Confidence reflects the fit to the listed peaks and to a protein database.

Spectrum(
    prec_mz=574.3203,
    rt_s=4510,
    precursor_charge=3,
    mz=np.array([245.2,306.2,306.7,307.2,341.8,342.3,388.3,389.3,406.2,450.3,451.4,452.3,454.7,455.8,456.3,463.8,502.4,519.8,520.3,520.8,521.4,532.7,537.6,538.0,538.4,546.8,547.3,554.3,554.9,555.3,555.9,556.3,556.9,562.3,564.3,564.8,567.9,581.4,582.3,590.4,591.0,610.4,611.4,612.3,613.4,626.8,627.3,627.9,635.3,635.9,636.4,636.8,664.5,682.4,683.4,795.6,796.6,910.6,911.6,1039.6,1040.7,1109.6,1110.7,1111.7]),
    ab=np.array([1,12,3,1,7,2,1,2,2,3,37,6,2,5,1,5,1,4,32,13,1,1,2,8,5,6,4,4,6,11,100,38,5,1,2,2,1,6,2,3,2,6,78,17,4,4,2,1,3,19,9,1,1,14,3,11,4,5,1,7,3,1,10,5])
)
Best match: (+304.21)-YITLDEAC(+57.02)K(+304.21) (99%)
PTMs: a TMTpro tag on the N-terminus, carbamidomethylation on C8 and a TMTpro tag on K9
Molecular formula: C64[13C]14H127N13[15N]4O23S
Calculated mass: 1719.9363 Da
Mass error: +1.6 ppm
Intensity explained: 66%
Bond coverage: 5 of 8
Neutral mass: 1719.939 Da
Fragment matches:
306.2,y2^2+
406.2,y4^2+
451.4,y1
452.3,y1 isotope
463.8,y5^2+
520.3,y6^2+ or b6^2+
546.8,b7-H2O^2+
555.9,b7^2+
581.4,b2
582.3,b2 isotope
611.4,y2
612.3,y2 isotope
635.9,b8^2+
682.4,y3 or b3
795.6,b4
796.6,b4 isotope
910.6,b5
911.6,b5 isotope
1110.7,b7
1111.7,b7 isotope

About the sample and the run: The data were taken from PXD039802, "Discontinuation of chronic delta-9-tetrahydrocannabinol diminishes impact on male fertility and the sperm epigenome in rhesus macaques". The sample material stems from Macaca mulatta. Experimental condition: run type: fraction series; material: seminal fluid; mixed conditions: pre-THC, moderate THC, heavy THC and post-discontinuation samples plus pooled reference. Protease: trypsin. The experiment used Orbitrap Fusion as its mass spectrometer. MS2 resolution: low (0.5 m/z tolerance).